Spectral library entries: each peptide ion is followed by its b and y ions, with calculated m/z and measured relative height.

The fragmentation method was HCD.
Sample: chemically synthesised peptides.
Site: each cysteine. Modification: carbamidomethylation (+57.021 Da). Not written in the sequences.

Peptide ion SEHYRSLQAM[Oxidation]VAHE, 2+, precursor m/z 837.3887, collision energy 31
285.119:1000 y2
354.141:86 b3
356.156:336 y3
455.225:120 y4
536.762:85 b9 2+
610.280:336 b10 2+
659.814:270 b11 2+
673.297:109 y6
673.305:109 b5
695.333:173 b12 2+
729.351:163 y12 2+
763.862:227 b13 2+
1001.472:178 y9
1001.480:178 b8
1072.517:131 b9
1318.621:145 b11

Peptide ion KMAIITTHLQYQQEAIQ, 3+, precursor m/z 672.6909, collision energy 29
147.076:1000 y1
260.160:222 y2
331.180:18 b3
444.264:45 b4
460.240:45 y4
569.326:124 b10 2+
650.858:88 b11 2+
714.887:165 b12 2+
730.362:28 y12 2+
778.916:217 b13 2+
786.904:26 y13 2+
843.438:305 b14 2+
843.446:305 y14 2+
878.956:378 b15 2+
878.965:378 y15 2+
935.498:101 b16 2+
944.485:46 y16 2+
1137.645:34 b10
1300.708:27 b11
1428.767:28 b12

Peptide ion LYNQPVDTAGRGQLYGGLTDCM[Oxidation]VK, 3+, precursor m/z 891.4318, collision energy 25
147.113:30 y1
277.155:156 b2
391.198:125 b3
519.256:139 b4
553.247:53 y4
668.274:30 y5
769.322:37 y6
835.903:60 y15 2+
838.923:45 b15 2+
871.422:72 y16 2+
882.406:164 y7
921.945:118 y17 2+
939.427:78 y8
979.459:92 y18 2+
996.449:115 y9
1028.993:73 y19 2+
1077.520:1000 y20 2+
1141.549:69 y21 2+
1159.512:58 y10
1198.570:124 y22 2+

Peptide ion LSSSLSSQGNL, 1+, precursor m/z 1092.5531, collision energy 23
431.225:315 y4
488.271:118 b5
518.257:722 y5
575.304:161 b6
605.289:1000 y6
662.336:134 b7
718.373:325 y7
790.394:797 b8
805.405:234 y8
847.416:369 b9
892.437:334 y9
961.458:875 b10
979.469:95 y10

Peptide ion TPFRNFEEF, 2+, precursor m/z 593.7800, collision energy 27
166.086:771 y1
199.108:131 b2
295.129:134 y2
308.664:10 b5 2+
346.176:32 b3
382.198:139 b6 2+
446.719:598 b7 2+
494.730:11 y7 2+
511.241:936 b8 2+
543.256:579 y8 2+
616.320:86 b5
763.389:258 b6
841.384:99 y6
892.431:1000 b7
988.452:264 y7
1021.474:720 b8
1085.505:105 y8

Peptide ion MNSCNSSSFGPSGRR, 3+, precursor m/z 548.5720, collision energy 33
175.119:234 y1
246.091:124 b2
315.178:25 y6 2+
333.123:29 b3
432.228:41 y8 2+
475.744:132 y9 2+
519.260:207 y10 2+
576.281:541 y11 2+
629.348:26 y6
656.297:220 y12 2+
699.813:1000 y13 2+
756.834:525 y14 2+

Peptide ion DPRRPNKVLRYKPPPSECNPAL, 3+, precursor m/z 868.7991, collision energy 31
203.139:58 y2
300.192:1000 y3
414.235:97 y4
574.265:23 y5
698.402:51 b11 2+
762.450:123 b12 2+
810.976:39 b13 2+
859.502:30 b14 2+
1016.066:47 b17 2+
1081.498:154 y10
1096.081:686 b18 2+
1153.103:155 b19 2+

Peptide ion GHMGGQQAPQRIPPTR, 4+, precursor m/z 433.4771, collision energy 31
175.119:259 y1
195.088:80 b2
284.618:76 b6 2+
322.194:31 y8 3+
326.128:74 b3
348.648:30 b7 2+
373.219:94 y3
383.150:17 b4
440.171:83 b5
470.272:150 y4
482.788:1000 y8 2+
518.307:236 y9 2+
568.230:142 b6
582.336:126 y10 2+
583.356:28 y5
696.288:87 b7

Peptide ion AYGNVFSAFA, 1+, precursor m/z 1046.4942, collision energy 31
235.108:516 b2
237.123:181 y2
292.129:203 b3
406.172:653 b4
505.241:1000 b5
652.309:344 b6
739.341:204 b7
810.378:343 b8

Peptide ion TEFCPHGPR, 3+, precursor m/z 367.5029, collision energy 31
165.100:289 y3 2+
175.119:96 y1
233.630:272 y4 2+
272.172:46 y2
282.156:291 y5 2+
329.193:309 y3
362.171:185 y6 2+
435.706:66 y7 2+
466.252:162 y4
500.227:15 y8 2+
563.305:1000 y5
723.336:123 y6

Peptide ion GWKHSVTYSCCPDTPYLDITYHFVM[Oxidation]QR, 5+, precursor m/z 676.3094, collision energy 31
175.119:134 y1
244.108:93 b2
303.178:48 y2
348.185:35 b6 2+
398.709:27 b7 2+
417.208:198 y6 2+
450.213:98 y3
480.240:104 b8 2+
480.243:104 y11 3+
498.740:94 y7 2+
509.262:22 b4
523.756:184 b9 2+
549.263:303 y8 2+
560.570:50 b14 3+
566.948:376 y13 3+
596.294:105 b5
600.631:34 y14 3+
603.772:225 b10 2+
605.805:186 y9 2+
663.319:537 y10 2+
671.324:87 y16 3+
683.787:325 b11 2+
695.362:120 b6
696.350:392 y5
719.861:654 y11 2+
789.827:292 b13 2+
796.410:124 b7
801.393:722 y12 2+
833.409:372 y6
840.351:125 b14 2+
849.919:1000 y13 2+
900.443:186 y14 2+
959.473:116 b8
996.472:196 y7
1006.483:112 y16 2+
1097.520:208 y8
1206.536:38 b10
1325.631:43 y10